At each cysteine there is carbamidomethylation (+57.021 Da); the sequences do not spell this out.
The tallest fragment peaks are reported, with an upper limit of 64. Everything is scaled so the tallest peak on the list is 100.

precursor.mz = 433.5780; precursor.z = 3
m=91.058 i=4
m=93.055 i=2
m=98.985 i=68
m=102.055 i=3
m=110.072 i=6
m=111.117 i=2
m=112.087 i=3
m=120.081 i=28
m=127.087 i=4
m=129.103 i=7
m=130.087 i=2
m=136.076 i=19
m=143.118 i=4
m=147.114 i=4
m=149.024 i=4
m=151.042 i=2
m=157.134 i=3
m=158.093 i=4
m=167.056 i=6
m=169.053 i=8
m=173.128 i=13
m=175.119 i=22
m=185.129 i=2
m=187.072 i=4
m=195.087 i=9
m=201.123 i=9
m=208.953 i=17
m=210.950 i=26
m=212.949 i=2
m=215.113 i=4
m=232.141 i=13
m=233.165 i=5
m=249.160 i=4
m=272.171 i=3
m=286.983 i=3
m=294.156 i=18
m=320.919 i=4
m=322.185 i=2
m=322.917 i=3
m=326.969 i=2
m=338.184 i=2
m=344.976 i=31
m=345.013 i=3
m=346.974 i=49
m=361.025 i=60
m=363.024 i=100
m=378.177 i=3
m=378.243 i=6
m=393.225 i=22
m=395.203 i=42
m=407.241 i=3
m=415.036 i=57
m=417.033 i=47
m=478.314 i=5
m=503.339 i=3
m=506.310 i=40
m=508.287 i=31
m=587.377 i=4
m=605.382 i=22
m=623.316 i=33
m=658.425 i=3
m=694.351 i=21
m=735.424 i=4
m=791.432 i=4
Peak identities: 175.119 [y1], 232.141 [y2], 395.203 [y3], 508.287 [y4], 623.316 [y5], 694.351 [y6], 195.087 [b2], 294.156 [b3], 393.225 [b4], 506.310 [b5], 605.382 [b6], 791.432 [b8], 158.093 [y1-NH3], 215.113 [y2-NH3], 378.177 [y3-NH3], 478.314 [a5], 110.072 [immonium H], 112.087 [immonium R-NH3], 136.076 [immonium Y]
Candidate sequences: {"GHVVLVADLYGR": "very strong, 99%"}
Precursor error: -1.6 ppm
Explained intensity: 34%
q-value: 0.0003
Neutral mass: 1297.712 Da

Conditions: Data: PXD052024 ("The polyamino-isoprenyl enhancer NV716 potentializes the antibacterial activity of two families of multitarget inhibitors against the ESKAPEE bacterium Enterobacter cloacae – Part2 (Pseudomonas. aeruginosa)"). The specimen is from Pseudomonas aeruginosa BWHPSA046. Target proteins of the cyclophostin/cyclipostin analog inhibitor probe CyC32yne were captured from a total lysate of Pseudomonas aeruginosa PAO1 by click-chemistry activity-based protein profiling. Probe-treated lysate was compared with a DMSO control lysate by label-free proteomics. Sample conditions: strain: PAO1; material: total cell lysate; extract: streptavidin enrichment of desthiobiotin-clicked proteins. For digestion, trypsin was used. The mass spectrometer used for acquisition was Q Exactive Plus. Charge deconvolution was applied to those fragments whose charge was readable.